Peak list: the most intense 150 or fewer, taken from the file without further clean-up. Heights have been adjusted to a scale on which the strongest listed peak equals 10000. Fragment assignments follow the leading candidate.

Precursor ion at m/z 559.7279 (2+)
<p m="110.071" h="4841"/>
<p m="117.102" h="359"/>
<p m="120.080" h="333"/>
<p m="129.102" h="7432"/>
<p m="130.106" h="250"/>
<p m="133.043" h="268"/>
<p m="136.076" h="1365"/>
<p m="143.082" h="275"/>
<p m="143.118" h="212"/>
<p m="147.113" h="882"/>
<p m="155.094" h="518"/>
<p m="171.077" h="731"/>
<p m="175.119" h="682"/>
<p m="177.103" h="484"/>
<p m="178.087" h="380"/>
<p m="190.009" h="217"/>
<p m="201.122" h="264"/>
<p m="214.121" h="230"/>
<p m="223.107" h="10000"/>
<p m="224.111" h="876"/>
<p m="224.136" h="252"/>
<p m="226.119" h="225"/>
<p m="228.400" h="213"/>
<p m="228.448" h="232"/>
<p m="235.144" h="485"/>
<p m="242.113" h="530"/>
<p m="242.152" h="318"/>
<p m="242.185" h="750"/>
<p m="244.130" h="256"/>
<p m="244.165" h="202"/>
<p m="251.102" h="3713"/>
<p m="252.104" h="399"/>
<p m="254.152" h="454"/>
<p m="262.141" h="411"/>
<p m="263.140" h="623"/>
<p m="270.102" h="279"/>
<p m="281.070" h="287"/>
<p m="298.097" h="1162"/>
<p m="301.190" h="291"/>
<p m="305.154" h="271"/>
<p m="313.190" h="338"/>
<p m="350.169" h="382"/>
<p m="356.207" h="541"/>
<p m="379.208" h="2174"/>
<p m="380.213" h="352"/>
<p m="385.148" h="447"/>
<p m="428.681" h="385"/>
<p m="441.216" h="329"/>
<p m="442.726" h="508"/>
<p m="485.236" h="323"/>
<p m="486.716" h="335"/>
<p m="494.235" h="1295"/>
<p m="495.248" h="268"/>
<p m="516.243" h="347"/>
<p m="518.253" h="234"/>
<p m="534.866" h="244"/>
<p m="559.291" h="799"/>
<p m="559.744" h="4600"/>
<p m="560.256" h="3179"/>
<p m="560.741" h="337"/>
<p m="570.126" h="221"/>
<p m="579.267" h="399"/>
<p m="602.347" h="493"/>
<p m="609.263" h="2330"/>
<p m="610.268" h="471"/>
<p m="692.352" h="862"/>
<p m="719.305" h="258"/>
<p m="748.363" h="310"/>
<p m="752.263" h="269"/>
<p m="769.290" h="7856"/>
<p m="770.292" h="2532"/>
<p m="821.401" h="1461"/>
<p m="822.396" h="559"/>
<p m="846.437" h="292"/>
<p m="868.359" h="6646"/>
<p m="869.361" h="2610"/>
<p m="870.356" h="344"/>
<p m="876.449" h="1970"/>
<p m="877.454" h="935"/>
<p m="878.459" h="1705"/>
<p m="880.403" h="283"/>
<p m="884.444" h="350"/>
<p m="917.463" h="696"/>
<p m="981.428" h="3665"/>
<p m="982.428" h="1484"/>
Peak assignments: 120.080 = imm. F | 133.043 = imm. C(cam) | 136.076 = imm. Y | 175.119 = y1 | 223.107 = a2 | 224.111 = a2 isotope | 235.144 = internal YV-CO | 251.102 = b2 | 252.104 = b2 isotope | 263.140 = internal YV | 350.169 = b3 | 379.208 = y3 | 380.213 = y3 isotope | 385.148 = y6^2 | 494.235 = y4 | 609.263 = y5 | 610.268 = y5 isotope | 752.263 = y6-NH3 | 769.290 = y6 | 770.292 = y6 isotope | 868.359 = y7 | 869.361 = y7 isotope
Candidate: SYVC[+57.0215]DDGFR (90%)
Modifications: carbamidomethylation on C4; Chemical formula: C47H67N13O17S; Precursor error: -7.7 ppm; Explained intensity: 47%; Bond coverage: 6 of 8; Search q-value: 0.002; Observed mass: 1117.441 Da; Peptide ends: one end was not made by the enzyme; Residues the ladder does not order: S1-Y2, G7-F8

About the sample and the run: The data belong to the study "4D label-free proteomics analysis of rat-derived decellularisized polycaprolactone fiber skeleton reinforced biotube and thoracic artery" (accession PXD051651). The sample was taken from Rattus norvegicus. Sample conditions: material: decellularized polycaprolactone fiber reinforced biotube. Protease: trypsin. Spectra from Orbitrap Fusion, fragmentation method HCD.